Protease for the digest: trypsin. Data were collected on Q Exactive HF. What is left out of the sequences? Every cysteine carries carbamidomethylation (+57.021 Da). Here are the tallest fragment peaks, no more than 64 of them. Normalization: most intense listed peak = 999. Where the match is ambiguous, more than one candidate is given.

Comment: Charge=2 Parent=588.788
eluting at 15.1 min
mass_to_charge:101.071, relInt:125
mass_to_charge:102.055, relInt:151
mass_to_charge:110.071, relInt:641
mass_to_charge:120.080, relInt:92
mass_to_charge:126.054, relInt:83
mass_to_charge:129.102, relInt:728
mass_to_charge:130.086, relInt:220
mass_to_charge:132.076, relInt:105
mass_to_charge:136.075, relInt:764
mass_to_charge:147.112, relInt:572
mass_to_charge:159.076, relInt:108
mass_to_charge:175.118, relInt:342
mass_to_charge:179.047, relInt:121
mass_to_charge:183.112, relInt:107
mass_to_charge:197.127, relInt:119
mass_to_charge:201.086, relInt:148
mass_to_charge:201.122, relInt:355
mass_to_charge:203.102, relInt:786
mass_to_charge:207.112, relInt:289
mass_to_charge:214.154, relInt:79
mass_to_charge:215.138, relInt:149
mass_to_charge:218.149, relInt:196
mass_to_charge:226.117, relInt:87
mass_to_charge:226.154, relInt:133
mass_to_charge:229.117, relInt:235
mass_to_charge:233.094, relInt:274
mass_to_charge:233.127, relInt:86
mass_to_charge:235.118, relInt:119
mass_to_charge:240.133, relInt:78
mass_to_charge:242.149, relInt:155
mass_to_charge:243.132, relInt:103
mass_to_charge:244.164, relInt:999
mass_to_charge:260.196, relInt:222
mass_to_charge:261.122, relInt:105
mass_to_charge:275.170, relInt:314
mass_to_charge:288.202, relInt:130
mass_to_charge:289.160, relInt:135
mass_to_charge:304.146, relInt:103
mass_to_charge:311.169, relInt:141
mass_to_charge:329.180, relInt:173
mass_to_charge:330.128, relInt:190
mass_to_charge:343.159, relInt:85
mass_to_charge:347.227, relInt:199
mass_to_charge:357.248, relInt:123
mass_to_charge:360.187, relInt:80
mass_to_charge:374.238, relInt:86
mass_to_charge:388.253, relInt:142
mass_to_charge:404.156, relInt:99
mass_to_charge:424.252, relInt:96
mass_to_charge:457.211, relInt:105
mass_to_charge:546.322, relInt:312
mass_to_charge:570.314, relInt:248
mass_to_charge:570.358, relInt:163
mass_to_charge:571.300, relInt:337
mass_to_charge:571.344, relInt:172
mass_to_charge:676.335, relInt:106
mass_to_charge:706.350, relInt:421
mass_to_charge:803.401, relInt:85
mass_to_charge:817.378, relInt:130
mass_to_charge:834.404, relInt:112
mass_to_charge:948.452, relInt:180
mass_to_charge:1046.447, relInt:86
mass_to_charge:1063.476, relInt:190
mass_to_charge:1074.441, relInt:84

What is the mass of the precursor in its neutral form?
Using (m/z − 1.00728) × 2, the mass is 1175.561 Da.

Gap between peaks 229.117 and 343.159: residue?
That is a gap of 114.042, so it matches asparagine (N) (residue mass 114.043).

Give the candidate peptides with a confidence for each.
LDNQCGTLGAK
Confidence: 0.99
Other possibilities: none

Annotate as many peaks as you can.
147.112 [y1]; 218.149 [y2]; 275.170 [y3]; 388.253 [y4]; 546.322 [y6]; 706.350 [y7]; 834.404 [y8]; 948.452 [y9]; 1063.476 [y10]; 229.117 [b2]; 343.159 [b3]; 129.102 [y1-H2O]; 130.086 [y1-NH3]; 817.378 [y8-NH3]; 1046.447 [y10-NH3]; 201.122 [a2]; 242.149 [internal LGA]; 329.180 [internal GTLG]; 101.071 [immonium Q]

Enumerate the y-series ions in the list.
y1, y2, y3, y4, y6, y7, y8, y9 and y10.

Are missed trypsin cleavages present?
None present.

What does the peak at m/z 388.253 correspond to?
For m/z 388.253, the assignment is y4: the last 4 residues (LGAK), charge 1+.

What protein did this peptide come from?
Tropomodulin-1-like (LOC116299878, A0A6P8IEN3, Actinia tenebrosa), residues 294 to 304.